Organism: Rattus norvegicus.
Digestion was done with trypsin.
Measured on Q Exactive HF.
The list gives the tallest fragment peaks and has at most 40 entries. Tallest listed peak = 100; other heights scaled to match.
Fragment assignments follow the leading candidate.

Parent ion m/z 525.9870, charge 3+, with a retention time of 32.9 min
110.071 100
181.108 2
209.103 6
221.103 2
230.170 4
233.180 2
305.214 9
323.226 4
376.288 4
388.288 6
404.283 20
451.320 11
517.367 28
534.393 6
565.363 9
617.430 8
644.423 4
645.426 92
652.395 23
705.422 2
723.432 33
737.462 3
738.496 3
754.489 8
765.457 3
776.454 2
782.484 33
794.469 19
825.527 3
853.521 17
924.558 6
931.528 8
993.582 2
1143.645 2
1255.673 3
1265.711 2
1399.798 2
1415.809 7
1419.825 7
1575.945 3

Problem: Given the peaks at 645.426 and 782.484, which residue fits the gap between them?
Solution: The spacing of 137.058 matches histidine (H), whose residue mass is 137.059.

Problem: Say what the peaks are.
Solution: 451.320 (y1), 565.363 (y2), 652.395 (y3), 723.432 (y4), 794.469 (y5), 931.528 (y6), 404.283 (b1), 517.367 (b2), 645.426 (b3), 782.484 (b4), 853.521 (b5), 924.558 (b6), 705.422 (y4-H2O), 776.454 (y5-H2O), 765.457 (b4-NH3), 993.582 (b7-H2O), 376.288 (a1), 617.430 (a3), 754.489 (a4), 825.527 (a5), 1575.945 (prec), 181.108 (int. HA-CO), 209.103 (int. HA), 110.071 (H immonium), 305.214 (whole tag)

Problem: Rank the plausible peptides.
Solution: [+304.2071]-VLQHAASNK[+304.2071]
How sure: firm

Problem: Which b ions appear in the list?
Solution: b1, b2, b3, b4, b5 and b6.

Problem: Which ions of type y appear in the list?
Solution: y1, y2, y3, y4, y5 and y6.

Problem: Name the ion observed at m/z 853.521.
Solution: Ion b5 is the peak at m/z 853.521: the first 5 residues (VLQHA), charge 1+.

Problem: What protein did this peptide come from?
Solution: IQ motif containing GTPase activating protein 2 (Iqgap2, A0A8I6AM38), residues 1144 to 1152.